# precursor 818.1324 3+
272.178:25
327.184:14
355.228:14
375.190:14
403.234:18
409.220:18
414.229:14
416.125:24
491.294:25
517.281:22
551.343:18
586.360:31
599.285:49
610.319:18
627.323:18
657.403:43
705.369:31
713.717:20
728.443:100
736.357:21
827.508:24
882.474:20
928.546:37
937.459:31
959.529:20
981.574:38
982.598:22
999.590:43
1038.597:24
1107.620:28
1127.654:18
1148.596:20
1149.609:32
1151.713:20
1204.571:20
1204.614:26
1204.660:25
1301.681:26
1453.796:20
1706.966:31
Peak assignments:
ion	m/z
y5	586.36
y6	657.40
y7	728.44
y8	827.51
y9	928.55
y10	999.59
y12	1127.65
y14	1301.68
b9	981.57
b9²⁺	491.29
b10	1038.60
b15	1453.80
b18-H2O	1706.97
int(VAAL)	355.23
Candidate: LAREEGLLVGISSGAATVAALQVAR
ID confidence: strong, 90%
Alternative assignments: -
Formula: C106H186N32O34; Calculated monoisotopic mass: 2451.3809 Da

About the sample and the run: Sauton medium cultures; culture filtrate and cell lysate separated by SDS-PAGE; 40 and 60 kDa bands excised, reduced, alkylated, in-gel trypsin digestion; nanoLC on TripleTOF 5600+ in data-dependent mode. Experimental condition: organism: Mycobacterium bovis BCG; medium: Sauton medium; extract: SDS-PAGE gel band, in-gel trypsin digest. Proteins were cut into peptides with trypsin. Measurements were performed with TripleTOF 5600 as the instrument.